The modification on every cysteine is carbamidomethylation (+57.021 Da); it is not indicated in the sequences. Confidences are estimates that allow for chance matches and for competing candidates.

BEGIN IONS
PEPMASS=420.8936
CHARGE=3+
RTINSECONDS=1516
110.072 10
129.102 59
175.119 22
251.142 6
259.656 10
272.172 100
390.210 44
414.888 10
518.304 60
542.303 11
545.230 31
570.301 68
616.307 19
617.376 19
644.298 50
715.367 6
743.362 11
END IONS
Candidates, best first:
1) ERDGSVVKNTR - 99%
Mods: none
Monoisotopic mass: 1259.6582 Da
Precursor error: +0.6 ppm
Explained intensity: 52%
Organism: Pseudomonas putida
Residues the ladder does not order: E1-S5, N9-T10
Marked peaks: 175.12 y1 | 251.14 y4-NH3++ | 259.66 y4++ | 390.21 y3 | 414.89 precursor-H2O+++ | 518.30 y4 | 545.23 b5 | 616.31 a6 | 617.38 y5 | 644.30 b6 | 743.36 b7

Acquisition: The sample analysed here came from Pseudomonas putida KT2440. Sample conditions: strain: PaW85 (KT2440 isogenic); material: whole cells; genotype: truA deletion; medium: M9 glucose + casamino acids; time: mid-log phase. The proteins underwent trypsin digestion. Mass spectrometer used: LTQ Orbitrap XL.